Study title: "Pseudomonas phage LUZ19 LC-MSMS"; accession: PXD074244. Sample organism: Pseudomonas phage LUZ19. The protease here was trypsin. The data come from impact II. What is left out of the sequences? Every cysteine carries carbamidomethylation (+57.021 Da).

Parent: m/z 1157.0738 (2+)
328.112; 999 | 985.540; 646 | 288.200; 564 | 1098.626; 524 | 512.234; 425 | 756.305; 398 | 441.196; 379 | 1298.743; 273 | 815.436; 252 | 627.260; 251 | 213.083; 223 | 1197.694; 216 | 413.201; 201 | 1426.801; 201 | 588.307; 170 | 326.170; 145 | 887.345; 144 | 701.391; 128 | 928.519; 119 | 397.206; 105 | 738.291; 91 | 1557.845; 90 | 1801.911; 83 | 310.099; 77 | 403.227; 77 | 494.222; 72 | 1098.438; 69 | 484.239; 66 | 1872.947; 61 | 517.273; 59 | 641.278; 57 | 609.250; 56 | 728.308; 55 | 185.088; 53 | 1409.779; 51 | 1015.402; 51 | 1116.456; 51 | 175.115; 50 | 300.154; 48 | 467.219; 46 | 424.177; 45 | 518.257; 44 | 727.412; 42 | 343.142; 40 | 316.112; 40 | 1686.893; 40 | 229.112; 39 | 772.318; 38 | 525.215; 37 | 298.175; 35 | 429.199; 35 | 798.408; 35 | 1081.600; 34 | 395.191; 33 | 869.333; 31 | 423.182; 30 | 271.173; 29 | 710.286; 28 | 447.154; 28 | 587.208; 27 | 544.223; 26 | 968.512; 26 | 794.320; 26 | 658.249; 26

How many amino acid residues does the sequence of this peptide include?
21 residues long.

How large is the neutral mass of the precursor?
In daltons, 2312.133, from (m/z − 1.00728) × 2.

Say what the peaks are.
m/z 288.20: y2 +IR
m/z 403.23: y3 +D
m/z 517.27: y4 +N
m/z 588.31: y5 +A
m/z 701.39: y6 +L
m/z 815.44: y7 +N
m/z 928.52: y8 +L
m/z 985.54: y9 +G
m/z 1098.63: y10 +L
m/z 1197.69: y11 +V
m/z 1298.74: y12 +T
m/z 1426.80: y13 +Q
m/z 1557.85: y14 +M
m/z 1686.89: y15 +E
m/z 1801.91: y16 +D
m/z 1872.95: y17 +A
m/z 328.11: b3 +DPD
m/z 441.20: b4 +L
m/z 512.23: b5 +A
m/z 627.26: b6 +D
m/z 756.31: b7 +E
m/z 887.35: b8 +M
m/z 1015.40: b9 +Q
m/z 1116.46: b10 +T
m/z 271.17: y2-NH3
m/z 798.41: y7-NH3
m/z 968.51: y9-NH3
m/z 1081.60: y10-NH3
m/z 1409.78: y13-NH3
m/z 310.10: b3-H2O
m/z 423.18: b4-H2O
m/z 494.22: b5-H2O
m/z 609.25: b6-H2O
m/z 738.29: b7-H2O
m/z 869.33: b8-H2O
m/z 1098.44: b10-H2O
m/z 413.20: a4
m/z 484.24: a5
m/z 728.31: a7
m/z 300.15: int(DLA)
m/z 316.11: int(ADE)
m/z 326.17: int(PDL)
m/z 397.21: int(PDLA)
m/z 429.20: int(LADE)
m/z 447.15: int(ADEM)
m/z 641.28: int(PDLADE)

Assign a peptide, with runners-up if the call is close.
DPDLADEMQTVLGLNLANDIR (confidence 0.99)